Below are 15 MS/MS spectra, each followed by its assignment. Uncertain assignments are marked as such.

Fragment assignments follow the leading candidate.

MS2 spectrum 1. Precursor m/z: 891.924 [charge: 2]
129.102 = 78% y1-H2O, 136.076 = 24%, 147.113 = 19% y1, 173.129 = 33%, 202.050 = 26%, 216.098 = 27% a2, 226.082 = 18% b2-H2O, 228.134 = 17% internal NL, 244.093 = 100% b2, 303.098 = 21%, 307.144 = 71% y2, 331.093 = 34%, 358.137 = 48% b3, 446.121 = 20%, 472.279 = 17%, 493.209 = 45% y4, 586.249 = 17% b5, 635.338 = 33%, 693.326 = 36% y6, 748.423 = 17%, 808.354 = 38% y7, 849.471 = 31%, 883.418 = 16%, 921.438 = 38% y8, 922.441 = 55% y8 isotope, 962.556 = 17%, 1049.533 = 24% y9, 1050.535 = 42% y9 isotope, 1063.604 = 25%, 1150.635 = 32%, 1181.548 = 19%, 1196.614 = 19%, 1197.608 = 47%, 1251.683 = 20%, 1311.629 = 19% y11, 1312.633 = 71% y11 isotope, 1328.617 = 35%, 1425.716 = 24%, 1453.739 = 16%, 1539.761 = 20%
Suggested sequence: NENLDFKIDSLGEC[Carbamidomethyl]K picked at isotope +1
Conf.: very strong
Other candidates: none close
Elemental formula: C75H120N20O28S

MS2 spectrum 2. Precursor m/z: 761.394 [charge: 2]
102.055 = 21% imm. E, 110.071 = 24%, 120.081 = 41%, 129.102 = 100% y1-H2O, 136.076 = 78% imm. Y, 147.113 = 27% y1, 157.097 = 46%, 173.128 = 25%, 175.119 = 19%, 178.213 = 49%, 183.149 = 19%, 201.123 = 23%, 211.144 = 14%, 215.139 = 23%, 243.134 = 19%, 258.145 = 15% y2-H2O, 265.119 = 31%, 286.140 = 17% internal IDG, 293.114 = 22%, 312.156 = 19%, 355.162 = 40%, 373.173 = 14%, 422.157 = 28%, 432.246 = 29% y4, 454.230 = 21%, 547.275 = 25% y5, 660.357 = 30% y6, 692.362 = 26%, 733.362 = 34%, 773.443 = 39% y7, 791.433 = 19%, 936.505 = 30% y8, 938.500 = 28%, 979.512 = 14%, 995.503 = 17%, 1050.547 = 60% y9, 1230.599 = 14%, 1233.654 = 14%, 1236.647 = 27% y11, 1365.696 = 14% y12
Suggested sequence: [Acetyl]-LESVNYIIDGVEK picked at isotope +1
Conf.: strong
Other candidates: none close
Elemental formula: C68H109N15O24

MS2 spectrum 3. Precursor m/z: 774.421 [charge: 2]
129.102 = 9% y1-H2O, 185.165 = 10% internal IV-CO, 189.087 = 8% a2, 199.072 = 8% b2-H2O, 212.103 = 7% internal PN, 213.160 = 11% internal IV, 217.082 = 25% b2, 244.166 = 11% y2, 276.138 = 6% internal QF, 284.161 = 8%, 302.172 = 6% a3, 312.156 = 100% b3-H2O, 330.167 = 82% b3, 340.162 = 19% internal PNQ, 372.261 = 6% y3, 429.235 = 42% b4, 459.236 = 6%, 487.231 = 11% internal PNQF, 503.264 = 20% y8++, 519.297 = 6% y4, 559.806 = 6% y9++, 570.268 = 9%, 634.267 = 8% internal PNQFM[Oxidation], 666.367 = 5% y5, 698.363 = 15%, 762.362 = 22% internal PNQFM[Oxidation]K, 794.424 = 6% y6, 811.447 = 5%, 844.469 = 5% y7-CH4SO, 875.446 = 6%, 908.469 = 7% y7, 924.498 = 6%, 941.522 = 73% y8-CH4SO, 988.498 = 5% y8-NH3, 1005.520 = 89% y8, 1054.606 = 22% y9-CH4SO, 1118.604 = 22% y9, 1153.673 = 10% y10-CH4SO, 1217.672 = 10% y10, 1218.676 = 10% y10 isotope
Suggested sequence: DTIVLPNQFM[Oxidation]KPK picked at isotope +1
Conf.: very strong
Other candidates: none close
Elemental formula: C70H115N17O20S

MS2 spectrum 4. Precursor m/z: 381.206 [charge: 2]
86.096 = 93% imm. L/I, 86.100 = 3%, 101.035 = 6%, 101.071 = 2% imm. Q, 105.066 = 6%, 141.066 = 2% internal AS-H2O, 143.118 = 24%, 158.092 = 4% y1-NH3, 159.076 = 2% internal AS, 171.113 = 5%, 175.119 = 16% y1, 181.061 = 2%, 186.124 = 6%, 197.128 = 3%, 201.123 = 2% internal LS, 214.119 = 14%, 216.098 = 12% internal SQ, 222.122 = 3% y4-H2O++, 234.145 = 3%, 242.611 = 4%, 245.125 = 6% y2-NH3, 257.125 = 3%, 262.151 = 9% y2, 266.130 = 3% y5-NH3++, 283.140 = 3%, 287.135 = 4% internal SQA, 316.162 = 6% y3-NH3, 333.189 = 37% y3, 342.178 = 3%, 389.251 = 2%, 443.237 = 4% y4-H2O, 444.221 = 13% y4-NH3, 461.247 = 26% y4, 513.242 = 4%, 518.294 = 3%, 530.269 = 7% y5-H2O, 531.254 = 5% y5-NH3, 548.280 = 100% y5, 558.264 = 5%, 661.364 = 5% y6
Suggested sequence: [Acetyl]-GLSQASR picked at isotope +1
Conf.: strong
Other candidates: none close
Elemental formula: C30H53N11O12

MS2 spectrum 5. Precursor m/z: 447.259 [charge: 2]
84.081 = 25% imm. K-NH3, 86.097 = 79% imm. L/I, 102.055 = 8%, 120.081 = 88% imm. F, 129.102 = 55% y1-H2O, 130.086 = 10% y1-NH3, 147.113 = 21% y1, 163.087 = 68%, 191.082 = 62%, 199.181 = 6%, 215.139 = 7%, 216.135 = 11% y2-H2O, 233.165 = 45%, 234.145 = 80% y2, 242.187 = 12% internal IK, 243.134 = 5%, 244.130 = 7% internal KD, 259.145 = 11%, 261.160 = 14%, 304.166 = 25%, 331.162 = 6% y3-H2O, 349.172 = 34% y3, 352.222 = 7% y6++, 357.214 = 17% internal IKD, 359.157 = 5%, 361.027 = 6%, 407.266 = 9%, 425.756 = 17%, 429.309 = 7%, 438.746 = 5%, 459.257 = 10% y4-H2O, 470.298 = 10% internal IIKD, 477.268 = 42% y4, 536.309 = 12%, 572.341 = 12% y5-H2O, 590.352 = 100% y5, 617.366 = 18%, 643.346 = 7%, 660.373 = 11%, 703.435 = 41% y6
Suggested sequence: [Acetyl]-FIIKDSK picked at isotope +1
Conf.: strong
Other candidates: none close
Elemental formula: C42H69N9O12

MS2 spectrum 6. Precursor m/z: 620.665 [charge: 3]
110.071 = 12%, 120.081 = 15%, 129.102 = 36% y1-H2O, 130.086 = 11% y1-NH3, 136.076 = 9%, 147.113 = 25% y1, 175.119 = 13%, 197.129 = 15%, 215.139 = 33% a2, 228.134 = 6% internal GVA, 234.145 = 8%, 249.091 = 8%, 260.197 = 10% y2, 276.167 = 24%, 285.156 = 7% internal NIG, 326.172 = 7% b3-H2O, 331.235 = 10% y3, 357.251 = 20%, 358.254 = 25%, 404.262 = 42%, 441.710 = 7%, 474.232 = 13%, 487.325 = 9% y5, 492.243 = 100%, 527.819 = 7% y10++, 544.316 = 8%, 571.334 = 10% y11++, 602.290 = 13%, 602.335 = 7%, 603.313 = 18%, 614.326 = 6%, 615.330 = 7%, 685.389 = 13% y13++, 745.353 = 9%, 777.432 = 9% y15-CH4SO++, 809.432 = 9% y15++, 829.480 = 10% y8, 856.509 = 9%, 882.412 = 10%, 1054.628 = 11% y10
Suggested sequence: EITM[Oxidation]LDSPKDNIGVALK
Conf.: very strong
Other candidates: none close
Elemental formula: C80H138N20O28S

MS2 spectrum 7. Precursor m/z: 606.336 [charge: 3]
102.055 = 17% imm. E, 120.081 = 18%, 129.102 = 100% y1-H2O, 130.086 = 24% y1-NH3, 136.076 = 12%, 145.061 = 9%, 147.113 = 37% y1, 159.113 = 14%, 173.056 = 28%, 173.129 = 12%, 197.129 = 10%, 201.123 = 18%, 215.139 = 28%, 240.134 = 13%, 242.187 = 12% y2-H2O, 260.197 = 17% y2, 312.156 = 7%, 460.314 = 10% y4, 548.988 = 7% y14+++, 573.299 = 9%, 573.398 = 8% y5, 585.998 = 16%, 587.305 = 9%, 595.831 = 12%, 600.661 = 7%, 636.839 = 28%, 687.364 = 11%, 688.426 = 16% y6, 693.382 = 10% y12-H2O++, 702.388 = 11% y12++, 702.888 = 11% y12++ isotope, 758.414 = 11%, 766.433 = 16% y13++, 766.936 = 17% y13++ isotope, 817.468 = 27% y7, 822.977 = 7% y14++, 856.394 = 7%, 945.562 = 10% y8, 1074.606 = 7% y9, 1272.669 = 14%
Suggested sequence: [Acetyl]-ELKESLEKEDISLIK picked at isotope +1
Conf.: very strong
Other candidates: none close
Elemental formula: C80H138N18O29

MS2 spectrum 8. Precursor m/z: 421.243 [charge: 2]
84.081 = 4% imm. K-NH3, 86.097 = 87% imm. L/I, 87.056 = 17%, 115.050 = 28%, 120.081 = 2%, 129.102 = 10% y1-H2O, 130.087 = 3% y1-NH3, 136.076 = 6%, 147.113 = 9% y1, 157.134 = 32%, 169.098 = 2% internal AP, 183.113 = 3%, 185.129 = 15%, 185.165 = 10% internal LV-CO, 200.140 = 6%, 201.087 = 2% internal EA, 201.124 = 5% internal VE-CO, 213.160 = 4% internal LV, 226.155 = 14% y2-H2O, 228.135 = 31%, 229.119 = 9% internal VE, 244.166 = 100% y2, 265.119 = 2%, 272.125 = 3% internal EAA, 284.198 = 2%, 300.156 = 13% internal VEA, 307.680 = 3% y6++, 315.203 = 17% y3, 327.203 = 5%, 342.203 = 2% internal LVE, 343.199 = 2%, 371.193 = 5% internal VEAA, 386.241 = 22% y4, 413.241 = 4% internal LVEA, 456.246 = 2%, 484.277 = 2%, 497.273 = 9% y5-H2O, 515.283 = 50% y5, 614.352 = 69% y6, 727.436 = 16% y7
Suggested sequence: [Acetyl]-ALVEAAPK picked at isotope +1
Conf.: strong
Other candidates: none close
Elemental formula: C38H65N9O12

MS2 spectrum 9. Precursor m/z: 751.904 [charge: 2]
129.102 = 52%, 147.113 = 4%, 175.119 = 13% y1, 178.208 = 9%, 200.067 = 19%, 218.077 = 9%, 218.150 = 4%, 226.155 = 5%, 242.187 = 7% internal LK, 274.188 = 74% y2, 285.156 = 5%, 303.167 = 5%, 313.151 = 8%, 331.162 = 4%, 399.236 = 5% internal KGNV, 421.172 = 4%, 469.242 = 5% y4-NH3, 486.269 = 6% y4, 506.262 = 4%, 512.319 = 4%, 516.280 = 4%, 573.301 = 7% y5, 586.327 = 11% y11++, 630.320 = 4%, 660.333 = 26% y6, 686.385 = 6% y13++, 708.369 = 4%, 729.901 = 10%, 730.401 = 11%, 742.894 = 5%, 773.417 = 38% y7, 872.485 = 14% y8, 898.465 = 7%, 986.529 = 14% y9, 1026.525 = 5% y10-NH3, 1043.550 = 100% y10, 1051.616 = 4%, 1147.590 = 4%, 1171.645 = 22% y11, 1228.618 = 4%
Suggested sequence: [Acetyl]-SSLKGNVLSSPDVR picked at isotope +2
Conf.: strong
Other candidates: none close
Elemental formula: C63H109N19O23

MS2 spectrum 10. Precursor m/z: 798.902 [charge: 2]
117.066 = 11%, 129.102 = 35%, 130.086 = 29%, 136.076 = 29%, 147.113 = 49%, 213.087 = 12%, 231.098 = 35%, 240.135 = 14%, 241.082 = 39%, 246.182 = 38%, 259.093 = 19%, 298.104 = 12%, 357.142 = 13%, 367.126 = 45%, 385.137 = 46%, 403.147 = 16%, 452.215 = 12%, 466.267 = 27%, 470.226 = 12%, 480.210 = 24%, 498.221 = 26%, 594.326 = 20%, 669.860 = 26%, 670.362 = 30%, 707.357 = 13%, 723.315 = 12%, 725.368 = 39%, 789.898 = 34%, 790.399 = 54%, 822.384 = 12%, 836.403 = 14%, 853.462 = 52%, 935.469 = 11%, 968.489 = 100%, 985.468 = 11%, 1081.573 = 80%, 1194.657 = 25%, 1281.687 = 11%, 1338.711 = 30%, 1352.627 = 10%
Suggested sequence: unknown

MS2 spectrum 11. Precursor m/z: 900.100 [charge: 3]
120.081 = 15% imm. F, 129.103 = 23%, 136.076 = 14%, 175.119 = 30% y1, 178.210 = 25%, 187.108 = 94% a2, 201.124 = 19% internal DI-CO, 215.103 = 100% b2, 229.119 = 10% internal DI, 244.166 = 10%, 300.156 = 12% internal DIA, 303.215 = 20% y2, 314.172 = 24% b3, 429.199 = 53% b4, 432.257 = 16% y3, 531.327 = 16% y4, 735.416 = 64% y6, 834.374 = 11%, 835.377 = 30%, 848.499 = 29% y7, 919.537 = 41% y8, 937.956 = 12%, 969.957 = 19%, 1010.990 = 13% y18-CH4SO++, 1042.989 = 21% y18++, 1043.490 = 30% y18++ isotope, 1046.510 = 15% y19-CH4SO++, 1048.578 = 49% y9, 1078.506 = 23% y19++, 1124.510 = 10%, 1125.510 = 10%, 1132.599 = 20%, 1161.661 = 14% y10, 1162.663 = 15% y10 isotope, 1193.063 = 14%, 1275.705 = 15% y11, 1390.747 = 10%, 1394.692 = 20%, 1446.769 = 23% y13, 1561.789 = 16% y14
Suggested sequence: DVVDIAFDNM[Oxidation]DGNNLEALGFVEKR picked at isotope +1
Conf.: strong
Other candidates: none close
Elemental formula: C116H181N31O41S

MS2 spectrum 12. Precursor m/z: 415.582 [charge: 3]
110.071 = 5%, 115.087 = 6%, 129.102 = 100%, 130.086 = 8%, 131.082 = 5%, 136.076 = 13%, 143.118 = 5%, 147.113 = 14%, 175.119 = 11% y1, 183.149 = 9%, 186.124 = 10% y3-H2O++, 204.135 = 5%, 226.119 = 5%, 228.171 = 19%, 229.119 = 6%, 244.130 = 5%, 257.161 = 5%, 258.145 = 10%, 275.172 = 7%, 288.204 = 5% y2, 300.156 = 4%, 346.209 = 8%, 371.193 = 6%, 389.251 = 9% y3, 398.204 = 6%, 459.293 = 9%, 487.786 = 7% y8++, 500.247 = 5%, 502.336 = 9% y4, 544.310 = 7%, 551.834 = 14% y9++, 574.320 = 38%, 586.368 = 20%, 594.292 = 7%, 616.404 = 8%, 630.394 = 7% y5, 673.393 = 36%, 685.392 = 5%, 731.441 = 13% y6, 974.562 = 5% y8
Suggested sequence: [Acetyl]-VKDKTQITIR picked at isotope +1
Conf.: strong
Other candidates: none close
Elemental formula: C54H98N16O17

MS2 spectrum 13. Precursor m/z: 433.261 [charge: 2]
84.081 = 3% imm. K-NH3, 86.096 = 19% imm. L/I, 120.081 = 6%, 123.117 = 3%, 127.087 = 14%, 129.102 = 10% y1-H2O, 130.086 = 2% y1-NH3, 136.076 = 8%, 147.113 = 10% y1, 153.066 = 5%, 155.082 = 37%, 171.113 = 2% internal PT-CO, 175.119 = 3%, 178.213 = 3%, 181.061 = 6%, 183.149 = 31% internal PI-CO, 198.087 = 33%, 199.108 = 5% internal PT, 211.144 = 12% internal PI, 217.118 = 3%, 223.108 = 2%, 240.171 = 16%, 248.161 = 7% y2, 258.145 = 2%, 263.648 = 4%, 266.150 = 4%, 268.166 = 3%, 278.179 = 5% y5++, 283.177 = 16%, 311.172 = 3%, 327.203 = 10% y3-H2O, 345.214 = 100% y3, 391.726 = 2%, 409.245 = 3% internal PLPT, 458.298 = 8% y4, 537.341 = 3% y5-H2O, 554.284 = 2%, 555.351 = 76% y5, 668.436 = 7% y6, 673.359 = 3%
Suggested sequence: [Acetyl]-GPIPLPTK picked at isotope +1
Conf.: strong
Other candidates: none close
Elemental formula: C41H69N9O11

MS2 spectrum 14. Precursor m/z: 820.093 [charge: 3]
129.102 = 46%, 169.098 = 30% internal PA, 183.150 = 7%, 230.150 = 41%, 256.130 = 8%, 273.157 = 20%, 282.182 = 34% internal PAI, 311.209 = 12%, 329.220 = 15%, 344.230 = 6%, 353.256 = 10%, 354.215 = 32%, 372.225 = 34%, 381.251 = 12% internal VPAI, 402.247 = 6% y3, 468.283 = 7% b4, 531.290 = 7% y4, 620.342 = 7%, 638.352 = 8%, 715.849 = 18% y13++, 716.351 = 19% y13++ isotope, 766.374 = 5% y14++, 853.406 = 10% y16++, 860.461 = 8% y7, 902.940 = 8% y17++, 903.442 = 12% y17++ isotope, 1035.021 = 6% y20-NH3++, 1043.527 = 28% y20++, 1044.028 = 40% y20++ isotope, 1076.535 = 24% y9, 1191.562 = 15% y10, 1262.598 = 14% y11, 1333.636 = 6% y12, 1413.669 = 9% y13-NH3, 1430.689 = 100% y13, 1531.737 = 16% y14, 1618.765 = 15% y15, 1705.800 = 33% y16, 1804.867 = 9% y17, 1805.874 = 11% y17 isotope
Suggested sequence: [Acetyl]-TKVPAIVSSTPAADSENSKELNR picked at isotope +2
Conf.: very strong
Other candidates: none close
Elemental formula: C103H174N30O39

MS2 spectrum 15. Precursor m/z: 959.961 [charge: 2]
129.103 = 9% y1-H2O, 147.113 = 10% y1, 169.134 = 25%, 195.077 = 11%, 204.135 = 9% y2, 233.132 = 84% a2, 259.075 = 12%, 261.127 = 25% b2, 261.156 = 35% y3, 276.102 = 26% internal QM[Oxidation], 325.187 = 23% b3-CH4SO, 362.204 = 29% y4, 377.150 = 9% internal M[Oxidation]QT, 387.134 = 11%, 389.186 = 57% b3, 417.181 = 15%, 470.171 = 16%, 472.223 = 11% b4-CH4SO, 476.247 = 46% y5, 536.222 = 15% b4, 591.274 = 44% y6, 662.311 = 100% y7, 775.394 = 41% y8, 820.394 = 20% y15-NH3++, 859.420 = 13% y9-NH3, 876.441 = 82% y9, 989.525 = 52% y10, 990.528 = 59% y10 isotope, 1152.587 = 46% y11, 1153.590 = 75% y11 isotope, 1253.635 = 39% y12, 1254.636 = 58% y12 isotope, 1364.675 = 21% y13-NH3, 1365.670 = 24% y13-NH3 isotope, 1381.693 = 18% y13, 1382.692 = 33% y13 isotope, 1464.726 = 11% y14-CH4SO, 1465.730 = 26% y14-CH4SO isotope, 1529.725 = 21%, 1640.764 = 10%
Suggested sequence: M[Oxidation]IQM[Oxidation]QTYLTIADNTGGK picked at isotope +2
Conf.: very strong
Other candidates: none close
Elemental formula: C80H133N21O29S2

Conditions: Organism(s): Borreliella burgdorferi.